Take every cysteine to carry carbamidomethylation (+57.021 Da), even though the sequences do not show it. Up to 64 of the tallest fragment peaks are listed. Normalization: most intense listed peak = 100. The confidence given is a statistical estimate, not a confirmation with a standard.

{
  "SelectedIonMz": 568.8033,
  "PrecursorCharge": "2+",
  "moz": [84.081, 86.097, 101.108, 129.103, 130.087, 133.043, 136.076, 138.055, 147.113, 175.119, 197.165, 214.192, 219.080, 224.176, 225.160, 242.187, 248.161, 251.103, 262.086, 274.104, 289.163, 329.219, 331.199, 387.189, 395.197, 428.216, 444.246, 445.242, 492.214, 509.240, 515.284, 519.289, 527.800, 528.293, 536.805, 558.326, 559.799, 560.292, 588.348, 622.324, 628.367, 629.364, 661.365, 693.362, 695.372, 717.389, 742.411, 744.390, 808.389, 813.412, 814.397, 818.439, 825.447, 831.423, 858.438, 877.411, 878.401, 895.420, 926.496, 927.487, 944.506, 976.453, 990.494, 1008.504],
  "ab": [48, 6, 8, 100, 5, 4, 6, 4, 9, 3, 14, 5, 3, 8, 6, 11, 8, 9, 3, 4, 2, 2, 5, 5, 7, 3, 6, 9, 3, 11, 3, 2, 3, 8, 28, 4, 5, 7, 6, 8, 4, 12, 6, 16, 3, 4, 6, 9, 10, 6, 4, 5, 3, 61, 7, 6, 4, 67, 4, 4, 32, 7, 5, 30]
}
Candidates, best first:
#1 KLSDALNM(ox)TK: high, 99%
Formula: C47H85N13O17S
Calculated mass: 1135.5907 Da
Precursor mass error: +1.2 ppm
Explained intensity: 84%
Observed mass: 1135.592 Da
Order not fixed by the main ion series: none
Matched peaks: y1 147.113; y2 248.161; y3 395.197; y4 509.240; y5 622.324; y6 693.362; y7 808.389; y8 895.420; y9 1008.504; b2 242.187; b3 329.219; b4 444.246; b5 515.284; b6 628.367; b7 742.411; b9 990.494; y1-H2O 129.103; y1-NH3 130.087; y3-CH4SO 331.199; y4-CH4SO 445.242; y4-NH3 492.214; y5-CH4SO 558.326; y6-CH4SO 629.364; y7-CH4SO 744.390; y8-CH4SO 831.423; y8-H2O 877.411; y8-NH3 878.401; y9-CH4SO 944.506; b2-H2O 224.176; b2-NH3 225.160; b8-CH4SO 825.447; b9-CH4SO 926.496; a1 101.108; a2 214.192; prec-CH4SO++ 536.805; prec-H2O++ 559.799; prec-NH3++ 560.292; internal SDA 274.104; internal LSDA 387.189; immonium K-NH3 84.081; immonium L/I 86.097; b9-CH4SO M+1 927.487

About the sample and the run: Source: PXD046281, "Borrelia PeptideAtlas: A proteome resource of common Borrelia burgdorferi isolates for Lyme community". Organism of origin: Borreliella burgdorferi. Sample conditions: run type: fraction series; strain: B31-5A4; extract: total proteome, high pH reversed-phase fractionation; fraction: fraction 8.